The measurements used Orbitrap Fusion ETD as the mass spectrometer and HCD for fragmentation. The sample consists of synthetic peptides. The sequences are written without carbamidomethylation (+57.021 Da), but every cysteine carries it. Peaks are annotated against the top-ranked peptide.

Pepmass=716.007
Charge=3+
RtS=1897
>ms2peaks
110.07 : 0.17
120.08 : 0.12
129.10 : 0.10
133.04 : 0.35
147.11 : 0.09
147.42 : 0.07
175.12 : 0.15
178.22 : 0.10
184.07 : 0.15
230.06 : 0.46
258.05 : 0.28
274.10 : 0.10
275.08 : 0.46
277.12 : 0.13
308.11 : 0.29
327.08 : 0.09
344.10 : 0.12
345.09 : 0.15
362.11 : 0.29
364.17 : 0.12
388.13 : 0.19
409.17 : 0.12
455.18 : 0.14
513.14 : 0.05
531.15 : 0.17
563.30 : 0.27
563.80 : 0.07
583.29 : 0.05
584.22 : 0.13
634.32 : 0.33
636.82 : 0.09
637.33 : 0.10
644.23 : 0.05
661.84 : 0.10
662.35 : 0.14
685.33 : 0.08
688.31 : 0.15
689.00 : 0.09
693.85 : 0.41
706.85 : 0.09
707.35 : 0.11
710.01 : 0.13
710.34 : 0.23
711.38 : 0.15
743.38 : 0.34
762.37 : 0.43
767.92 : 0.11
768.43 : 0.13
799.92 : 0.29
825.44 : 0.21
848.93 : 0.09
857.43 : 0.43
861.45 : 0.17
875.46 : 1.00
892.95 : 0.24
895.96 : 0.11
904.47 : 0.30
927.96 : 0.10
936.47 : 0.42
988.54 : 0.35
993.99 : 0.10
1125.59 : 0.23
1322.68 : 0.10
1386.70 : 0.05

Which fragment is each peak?
110.07	H immonium
133.04	a1
175.12	y1
258.05	b2-NH3
274.10	internal SAD
275.08	b2
344.10	b3-H2O
345.09	b3-NH3
362.11	b3
531.15	b5-NH3
634.32	y6
636.82	y11²⁺
637.33	y11²⁺+i
644.23	b6-NH3
661.84	y12-CH4SO²⁺
662.35	y12-CH4SO²⁺+i
685.33	y12-NH3²⁺
693.85	y12²⁺
710.01	precursor-H2O³⁺
710.34	precursor-NH3³⁺
711.38	y13-CH4SO²⁺
743.38	y13²⁺
762.37	y7
767.92	y14-CH4SO²⁺
768.43	y14-CH4SO²⁺+i
799.92	y14²⁺
825.44	y15-CH4SO²⁺
848.93	y15-NH3²⁺
857.43	y15²⁺
875.46	y8
892.95	y16²⁺
904.47	y17-CH4SO²⁺
927.96	y17-NH3²⁺
936.47	y17²⁺
988.54	y9
1125.59	y10
1322.68	y12-CH4SO

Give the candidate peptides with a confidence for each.
CNSADLVNM[Oxidation]HILQASTAER
Conf.: 99%

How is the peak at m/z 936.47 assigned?
The m/z 936.47 peak is y17²⁺, meaning the last 17 residues (SADLVNMHILQASTAER), charge 2+.

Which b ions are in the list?
b2 and b3.

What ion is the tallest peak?
That peak, m/z 875.46, is y8: the last 8 residues (LQASTAER), charge 1+.